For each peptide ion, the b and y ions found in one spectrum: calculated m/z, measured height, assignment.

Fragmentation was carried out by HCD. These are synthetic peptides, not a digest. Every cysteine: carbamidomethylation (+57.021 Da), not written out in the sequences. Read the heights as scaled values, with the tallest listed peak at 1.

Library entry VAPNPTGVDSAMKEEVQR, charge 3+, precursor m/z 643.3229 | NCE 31
1546.753   0.01 = y14
1449.700   0.01 = y13
1348.653   0.02 = y12
1291.631   0.01 = y11
1192.563   0.05 = y10
1077.536   0.05 = y9
990.504   0.02 = y8
919.467   0.04 = y7
914.947   0.01 = y17²⁺
879.428   0.12 = y16²⁺
830.902   0.12 = y15²⁺
788.426   0.05 = y6
773.880   1.00 = y14²⁺
725.354   0.13 = y13²⁺
674.830   0.14 = y12²⁺
660.331   0.08 = y5
646.319   0.03 = y11²⁺
634.819   0.02 = b13²⁺
596.785   0.06 = y10²⁺
539.271   0.06 = y9²⁺
531.289   0.03 = y4
495.755   0.01 = y8²⁺
460.237   0.01 = y7²⁺
402.246   0.03 = y3
394.717   0.02 = y6²⁺
303.178   0.02 = y2
268.166   0.01 = b3
175.119   0.03 = y1
171.113   0.06 = b2

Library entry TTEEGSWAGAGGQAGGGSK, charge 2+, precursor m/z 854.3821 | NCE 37
1247.576   0.12 = y15
1103.523   0.31 = y13
917.444   0.62 = y12
846.406   1.00 = y11
789.385   0.26 = y10
718.348   0.57 = y9
661.326   0.30 = y8
604.305   0.09 = y7
476.246   0.60 = y6
459.225   0.12 = y12²⁺
405.209   0.67 = y5
395.196   0.07 = y10²⁺
348.188   0.24 = y4
291.166   0.13 = y3
203.103   0.20 = b2
147.113   0.06 = y1

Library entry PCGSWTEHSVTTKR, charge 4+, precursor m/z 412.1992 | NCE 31
1058.559   0.04 = y9
957.511   0.03 = y8
828.469   0.15 = y7
694.849   0.19 = y12²⁺
691.410   0.75 = y6
666.339   0.20 = y11²⁺
622.823   0.28 = y10²⁺
604.378   0.32 = y5
588.224   0.09 = b5
529.783   0.69 = y9²⁺
521.706   0.16 = b9²⁺
516.912   0.15 = y13³⁺
505.309   0.58 = y4
479.259   0.34 = y8²⁺
478.190   0.09 = b8²⁺
444.562   0.05 = y11³⁺
414.738   1.00 = y7²⁺
404.262   0.40 = y3
402.144   0.29 = b4
353.524   0.11 = y9³⁺
346.208   0.08 = y6²⁺
315.112   0.12 = b3
303.214   0.21 = y2
276.828   0.14 = y7³⁺
258.091   0.27 = b2
253.158   0.09 = y4²⁺
202.634   0.06 = y3²⁺
175.119   0.38 = y1

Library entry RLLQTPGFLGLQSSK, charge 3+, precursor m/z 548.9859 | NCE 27
1083.631   0.03 = b10
1033.568   0.22 = y10
1026.609   0.02 = b9
936.515   0.18 = y9
913.525   0.38 = b8
879.493   0.10 = y8
766.457   0.35 = b7
732.425   0.41 = y7
662.890   0.01 = b12²⁺
619.341   1.00 = y6
612.383   0.61 = b5
598.861   0.01 = b11²⁺
567.811   0.04 = y11²⁺
562.320   0.10 = y5
542.319   0.03 = b10²⁺
517.287   0.59 = y10²⁺
513.808   0.03 = b9²⁺
511.335   0.33 = b4
457.266   0.09 = b8²⁺
449.235   0.08 = y4
440.250   0.02 = y8²⁺
383.732   0.06 = b7²⁺
383.277   0.09 = b3
366.716   0.10 = y7²⁺
355.221   0.01 = b6²⁺
321.177   0.08 = y3
310.174   0.01 = y6²⁺
306.695   0.04 = b5²⁺
281.663   0.02 = y5²⁺
270.192   0.02 = b2
256.171   0.06 = b4²⁺
234.145   0.04 = y2
147.113   0.02 = y1

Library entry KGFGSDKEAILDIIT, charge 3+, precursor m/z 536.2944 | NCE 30
1374.726   0.02 = b13
1261.642   0.05 = b12
1146.615   0.02 = b11
1033.531   0.05 = b10
920.447   0.05 = b9
849.410   0.02 = b8
744.409   0.01 = b14²⁺
720.367   0.02 = b7
687.867   0.37 = b13²⁺
631.325   1.00 = b12²⁺
592.273   0.04 = b6
573.811   0.17 = b11²⁺
517.269   0.17 = b10²⁺
477.246   0.02 = b5
460.727   0.04 = b9²⁺
425.209   0.01 = b8²⁺
390.214   0.01 = b4
333.192   0.01 = b3
233.150   0.08 = y2
186.124   0.02 = b2
120.066   0.45 = y1

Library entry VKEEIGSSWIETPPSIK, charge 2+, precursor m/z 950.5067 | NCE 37
1672.843   0.01 = y15
1543.800   0.01 = y14
1414.758   0.01 = y13
1359.679   0.01 = b12
1301.674   0.05 = y12
1258.631   0.01 = b11
1244.652   0.01 = y11
1157.620   0.02 = y10
1129.589   0.01 = b10
1070.588   0.02 = y9
1016.505   0.01 = b9
900.973   0.01 = y16²⁺
830.425   0.01 = b8
771.425   0.04 = y7
656.361   0.01 = b6
642.382   0.14 = y6
541.334   1.00 = y5
486.256   0.05 = b4
444.282   0.20 = y4
357.213   0.12 = b3
347.229   0.04 = y3
260.197   0.04 = y2
228.171   0.12 = b2
147.113   0.05 = y1

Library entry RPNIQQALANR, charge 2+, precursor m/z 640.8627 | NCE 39
1124.617   0.68 = y10
1106.607   0.20 = b10
1027.564   0.24 = y9
992.564   0.17 = b9
921.526   0.27 = b8
913.521   0.20 = y8
808.442   0.47 = b7
800.437   0.24 = y7
737.405   0.29 = b6
672.379   0.19 = y6
609.347   0.27 = b5
562.812   0.08 = y10²⁺
544.320   0.14 = y5
481.288   0.11 = b4
473.283   0.14 = y4
404.725   0.20 = b7²⁺
369.206   0.23 = b6²⁺
368.204   0.08 = b3
360.199   0.15 = y3
305.177   0.09 = b5²⁺
289.162   0.07 = y2
254.161   0.10 = b2
175.119   1.00 = y1